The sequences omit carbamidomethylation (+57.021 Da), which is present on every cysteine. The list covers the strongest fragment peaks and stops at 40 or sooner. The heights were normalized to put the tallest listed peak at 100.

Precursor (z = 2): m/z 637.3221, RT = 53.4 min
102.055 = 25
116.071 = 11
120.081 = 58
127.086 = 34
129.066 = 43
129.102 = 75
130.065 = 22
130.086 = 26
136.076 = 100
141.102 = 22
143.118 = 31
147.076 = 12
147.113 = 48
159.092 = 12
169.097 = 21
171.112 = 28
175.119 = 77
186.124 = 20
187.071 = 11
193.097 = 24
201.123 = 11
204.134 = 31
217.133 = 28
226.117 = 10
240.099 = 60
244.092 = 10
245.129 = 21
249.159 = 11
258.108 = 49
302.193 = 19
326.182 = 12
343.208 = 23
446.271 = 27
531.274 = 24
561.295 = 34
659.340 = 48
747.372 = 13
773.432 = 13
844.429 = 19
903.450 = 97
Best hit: EQLPFQGMPAR
Confidence in the match: 99%
Modified residues: none | Monoisotopic mass: 1272.6285 Da | Mass error: +0.9 ppm | Protein match: AAA+ ATPase domain-containing protein (PHATRDRAFT_17504, B7FPI1) | Protein's organism: Phaeodactylum tricornutum | Precursor neutral mass: 1272.630 Da | Order not fixed by the main ion series: E1-Q2, P4-F5, G7-M8, P9-A10
What each peak is:
* 102.06 = a1+
* 120.08 = imm(F)
* 175.12 = y1+
* 240.10 = b2-H2O+
* 258.11 = b2+
* 326.18 = y3-NH3+
* 343.21 = y3+
* 531.27 = y5+
* 659.34 = y6+
* 903.45 = y8+

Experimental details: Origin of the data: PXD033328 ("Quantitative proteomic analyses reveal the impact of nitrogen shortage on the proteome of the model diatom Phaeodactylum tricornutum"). The analysed material came from Phaeodactylum tricornutum. Sample conditions: strain: Pt1 CCMP2561; material: cells; time: 7 days. Proteolytic enzyme: trypsin. Note that the data were acquired on Q Exactive HF with HCD fragmentation.